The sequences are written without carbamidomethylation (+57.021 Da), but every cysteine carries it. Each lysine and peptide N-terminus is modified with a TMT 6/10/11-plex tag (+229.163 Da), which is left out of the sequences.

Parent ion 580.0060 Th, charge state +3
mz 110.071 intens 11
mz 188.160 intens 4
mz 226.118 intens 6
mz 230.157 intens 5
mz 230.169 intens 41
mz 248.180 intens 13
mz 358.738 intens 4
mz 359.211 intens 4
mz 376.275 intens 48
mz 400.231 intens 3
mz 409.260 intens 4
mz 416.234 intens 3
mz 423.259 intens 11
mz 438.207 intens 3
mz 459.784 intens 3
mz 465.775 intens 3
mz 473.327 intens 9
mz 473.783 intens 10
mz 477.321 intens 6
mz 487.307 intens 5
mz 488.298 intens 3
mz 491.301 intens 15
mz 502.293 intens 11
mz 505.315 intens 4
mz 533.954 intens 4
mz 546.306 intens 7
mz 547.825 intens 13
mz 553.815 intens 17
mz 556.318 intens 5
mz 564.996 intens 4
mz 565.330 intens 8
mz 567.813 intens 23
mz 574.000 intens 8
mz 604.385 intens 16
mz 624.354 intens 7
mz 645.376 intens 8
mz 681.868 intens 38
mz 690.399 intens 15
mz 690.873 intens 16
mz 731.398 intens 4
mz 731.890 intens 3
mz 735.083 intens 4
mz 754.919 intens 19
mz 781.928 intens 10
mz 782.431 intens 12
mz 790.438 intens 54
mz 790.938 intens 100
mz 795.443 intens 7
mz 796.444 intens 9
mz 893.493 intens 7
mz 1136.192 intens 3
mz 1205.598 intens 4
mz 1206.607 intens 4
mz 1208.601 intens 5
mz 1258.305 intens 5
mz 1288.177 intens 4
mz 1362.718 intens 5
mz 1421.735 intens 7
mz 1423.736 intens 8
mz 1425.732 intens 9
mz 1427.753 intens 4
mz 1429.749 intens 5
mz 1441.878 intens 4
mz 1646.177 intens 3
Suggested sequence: EKETGMLDK
ID confidence: 0.99
Alternatives: n/a
Calculated mass: 1736.9951 Da | Matched intensity: 38% | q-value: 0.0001
Peak identities: 230.169 intact tag, 358.738 b(2)(2+), 359.211 b(1), 376.275 y(1), 423.259 b(3)(2+), 473.783 b(4)(2+), 491.301 y(2), 502.293 b(5)(2+), 567.813 b(6)(2+), 574.000 precursor-H2O(3+), 604.385 y(3), 624.354 b(7)(2+), 645.376 int KETG, 681.868 b(8)(2+), 690.399 y(8)(2+), 893.493 y(6), 1362.718 b(8)

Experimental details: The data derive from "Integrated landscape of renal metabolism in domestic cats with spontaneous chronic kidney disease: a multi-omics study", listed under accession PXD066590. The sample was prepared from Felis catus. The sample: material: kidney cortex. Enzyme used for proteolysis: trypsin. The data come from Orbitrap Fusion Lumos.